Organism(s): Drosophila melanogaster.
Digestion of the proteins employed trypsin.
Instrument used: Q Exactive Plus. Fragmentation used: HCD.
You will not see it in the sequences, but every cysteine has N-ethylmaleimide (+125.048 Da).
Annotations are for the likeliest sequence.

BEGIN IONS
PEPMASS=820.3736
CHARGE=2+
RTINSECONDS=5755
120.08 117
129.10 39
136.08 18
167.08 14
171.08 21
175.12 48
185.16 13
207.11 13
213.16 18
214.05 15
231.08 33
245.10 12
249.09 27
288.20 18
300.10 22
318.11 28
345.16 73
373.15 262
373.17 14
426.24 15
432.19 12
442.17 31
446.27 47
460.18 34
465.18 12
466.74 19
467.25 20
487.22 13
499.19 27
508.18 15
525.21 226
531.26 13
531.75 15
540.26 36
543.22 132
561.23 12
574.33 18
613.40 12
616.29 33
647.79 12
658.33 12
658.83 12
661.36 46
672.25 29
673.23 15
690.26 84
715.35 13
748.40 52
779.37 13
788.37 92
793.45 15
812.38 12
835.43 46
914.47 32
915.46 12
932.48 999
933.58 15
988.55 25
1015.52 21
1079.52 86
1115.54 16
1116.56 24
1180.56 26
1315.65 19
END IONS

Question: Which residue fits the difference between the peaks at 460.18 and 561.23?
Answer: Spacing 101.05 -> threonine (T), residue mass 101.05.

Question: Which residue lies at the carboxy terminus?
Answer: R, that is, arginine.

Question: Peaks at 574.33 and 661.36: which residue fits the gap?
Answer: A difference of 87.03 is observed; it matches serine (S), residue mass 87.03.

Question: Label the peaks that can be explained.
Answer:
175.12  y1 +R
288.20  y2 +L
446.27  y4 +GT
574.33  y5 +Q
661.36  y6 +S
748.40  y7 +S
835.43  y8 +S
932.48  y9 +P
466.74  y9++
1079.52  y10 +M(ox)
540.26  y10++
1180.56  y11 +T
373.15  b3 +(pyro)-QNF
460.18  b4 +S
561.23  b5 +T
914.47  y9-H2O
915.46  y9-NH3
1015.52  y10-CH4SO
531.26  y10-H2O++
442.17  b4-H2O
543.22  b5-H2O
690.26  b6-H2O
345.16  a3
432.19  a4
788.37  precursor-CH4SO++
231.08  internal TM(ox)-H2O
245.10  internal M(ox)P
249.09  internal TM(ox)
487.22  internal PSSSQ
120.08  imm F
467.25  y9++ iso1
531.75  y10-H2O++ iso1

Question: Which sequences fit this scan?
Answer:
1. (pyro)-QNFSTM(ox)PSSSQGTLR: 99%

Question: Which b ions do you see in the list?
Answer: b3, b4 and b5.

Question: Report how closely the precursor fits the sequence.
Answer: That is an error of +1.1 ppm, since the calculated m/z is 820.3727.